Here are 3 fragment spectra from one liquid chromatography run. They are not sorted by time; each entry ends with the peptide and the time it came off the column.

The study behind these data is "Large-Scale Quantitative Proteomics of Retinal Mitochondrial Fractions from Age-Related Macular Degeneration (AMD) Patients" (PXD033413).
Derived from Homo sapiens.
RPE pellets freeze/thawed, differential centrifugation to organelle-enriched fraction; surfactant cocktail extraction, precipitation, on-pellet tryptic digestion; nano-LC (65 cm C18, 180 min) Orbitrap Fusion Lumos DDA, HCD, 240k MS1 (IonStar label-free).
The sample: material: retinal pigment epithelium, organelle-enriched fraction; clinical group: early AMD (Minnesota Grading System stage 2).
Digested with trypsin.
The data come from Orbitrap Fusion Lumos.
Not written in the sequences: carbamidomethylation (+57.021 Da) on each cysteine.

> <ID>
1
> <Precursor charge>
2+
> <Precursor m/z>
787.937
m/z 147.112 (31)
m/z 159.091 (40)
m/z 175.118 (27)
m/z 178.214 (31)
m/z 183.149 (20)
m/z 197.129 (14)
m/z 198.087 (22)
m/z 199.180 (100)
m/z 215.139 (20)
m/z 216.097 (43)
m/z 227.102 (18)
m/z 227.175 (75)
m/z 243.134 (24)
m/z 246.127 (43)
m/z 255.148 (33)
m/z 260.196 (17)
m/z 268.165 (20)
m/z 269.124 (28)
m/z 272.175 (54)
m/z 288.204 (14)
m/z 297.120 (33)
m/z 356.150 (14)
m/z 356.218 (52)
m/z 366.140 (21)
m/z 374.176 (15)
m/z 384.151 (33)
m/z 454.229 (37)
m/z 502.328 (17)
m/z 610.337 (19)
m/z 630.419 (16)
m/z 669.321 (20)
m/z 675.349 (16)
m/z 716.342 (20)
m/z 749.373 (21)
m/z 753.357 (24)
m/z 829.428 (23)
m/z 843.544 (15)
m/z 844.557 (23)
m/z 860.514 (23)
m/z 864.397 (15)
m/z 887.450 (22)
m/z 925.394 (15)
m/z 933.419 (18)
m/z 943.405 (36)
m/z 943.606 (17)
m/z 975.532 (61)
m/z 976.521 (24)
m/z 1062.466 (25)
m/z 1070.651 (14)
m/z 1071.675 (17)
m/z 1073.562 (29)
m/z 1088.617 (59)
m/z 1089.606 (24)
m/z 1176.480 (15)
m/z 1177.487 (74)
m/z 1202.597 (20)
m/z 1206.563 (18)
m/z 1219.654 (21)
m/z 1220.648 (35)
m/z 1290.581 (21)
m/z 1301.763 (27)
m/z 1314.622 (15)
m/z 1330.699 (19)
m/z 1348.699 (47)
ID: LLEMLDTEKELLK
Reliability: very high, 99%
Ions assigned: [(147.112, "y1"), (260.196, "y2"), (502.328, "y4"), (630.419, "y5"), (860.514, "y7"), (975.532, "y8"), (1088.617, "y9"), (1219.654, "y10"), (610.337, "y10^2+"), (1348.699, "y11"), (227.175, "b2"), (356.218, "b3"), (1073.562, "b9"), (1202.597, "b10"), (1330.699, "y11-H2O"), (199.180, "a2"), (374.176, "internal-LEM")]
RT (min): 98.8

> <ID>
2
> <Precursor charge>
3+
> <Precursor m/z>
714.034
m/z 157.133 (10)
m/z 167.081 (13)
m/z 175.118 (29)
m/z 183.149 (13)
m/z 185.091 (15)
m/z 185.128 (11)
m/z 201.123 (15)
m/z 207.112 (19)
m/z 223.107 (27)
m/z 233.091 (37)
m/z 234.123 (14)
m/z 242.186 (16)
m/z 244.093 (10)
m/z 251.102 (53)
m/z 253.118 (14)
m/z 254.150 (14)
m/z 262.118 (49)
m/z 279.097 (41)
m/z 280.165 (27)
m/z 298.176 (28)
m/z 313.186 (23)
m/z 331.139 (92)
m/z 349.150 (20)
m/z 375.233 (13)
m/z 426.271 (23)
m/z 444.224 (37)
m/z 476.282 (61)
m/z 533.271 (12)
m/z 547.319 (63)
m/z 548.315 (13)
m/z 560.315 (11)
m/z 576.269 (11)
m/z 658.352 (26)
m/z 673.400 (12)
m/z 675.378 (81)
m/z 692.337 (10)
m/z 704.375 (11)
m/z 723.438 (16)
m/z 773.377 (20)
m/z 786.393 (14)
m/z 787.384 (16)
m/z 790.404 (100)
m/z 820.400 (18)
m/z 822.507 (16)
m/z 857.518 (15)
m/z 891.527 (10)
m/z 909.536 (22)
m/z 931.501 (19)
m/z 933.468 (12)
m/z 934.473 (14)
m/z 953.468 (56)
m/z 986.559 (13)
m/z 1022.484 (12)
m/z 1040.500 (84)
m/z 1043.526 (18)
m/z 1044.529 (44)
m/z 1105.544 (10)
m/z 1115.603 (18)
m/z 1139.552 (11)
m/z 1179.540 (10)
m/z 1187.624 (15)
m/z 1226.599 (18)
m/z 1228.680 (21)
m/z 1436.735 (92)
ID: YDPSLKPLSVSYDQATSLR
Reliability: very high, 99%
Ions assigned: [(175.118, "y1"), (375.233, "y3"), (476.282, "y4"), (547.319, "y5"), (675.378, "y6"), (790.404, "y7"), (953.468, "y8"), (1040.500, "y9"), (1226.599, "y11"), (1436.735, "y13"), (931.501, "y17^2+"), (279.097, "b2"), (576.269, "b5"), (1187.624, "b11"), (658.352, "y6-NH3"), (773.377, "y7-NH3"), (1022.484, "y9-H2O"), (251.102, "a2"), (167.081, "internal-PS-H2O"), (185.091, "internal-PS"), (201.123, "internal-SL"), (242.186, "internal-LK"), (244.093, "internal-DQ"), (280.165, "internal-PSL-H2O"), (298.176, "internal-PSL"), (426.271, "internal-PSLK")]
Probably co-isolated: AKLEEAILGSIGAR (2+, m/z 714.41): y6 560.315, y7 673.400, y9 857.518, y10 986.559, y11 1115.603, y12 1228.680
RT (min): 78.1

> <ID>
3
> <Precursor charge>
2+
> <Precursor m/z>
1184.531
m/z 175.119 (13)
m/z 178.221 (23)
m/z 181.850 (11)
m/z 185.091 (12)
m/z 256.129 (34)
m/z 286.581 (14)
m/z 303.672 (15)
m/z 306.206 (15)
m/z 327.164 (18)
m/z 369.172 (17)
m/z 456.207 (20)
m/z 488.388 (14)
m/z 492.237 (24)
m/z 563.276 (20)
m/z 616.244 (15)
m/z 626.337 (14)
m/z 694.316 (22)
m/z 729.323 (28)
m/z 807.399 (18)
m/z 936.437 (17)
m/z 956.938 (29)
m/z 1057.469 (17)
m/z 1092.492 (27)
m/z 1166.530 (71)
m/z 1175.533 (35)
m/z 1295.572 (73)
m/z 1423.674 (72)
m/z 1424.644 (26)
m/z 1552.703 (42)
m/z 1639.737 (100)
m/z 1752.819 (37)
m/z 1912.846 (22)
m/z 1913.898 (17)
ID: SPAAECLSEKETEELMAWMR
Reliability: very high, 99%
Ions assigned: [(175.119, "y1"), (492.237, "y3"), (563.276, "y4"), (694.316, "y5"), (807.399, "y6"), (936.437, "y7"), (1166.530, "y9"), (1295.572, "y10"), (1423.674, "y11"), (1552.703, "y12"), (1639.737, "y13"), (1752.819, "y14"), (1912.846, "y15"), (956.938, "y15^2+"), (1092.492, "y18^2+"), (185.091, "b2"), (256.129, "b3"), (327.164, "b4"), (456.207, "b5"), (616.244, "b6"), (729.323, "b7"), (1175.533, "precursor-H2O^2+")]
RT (min): 121.2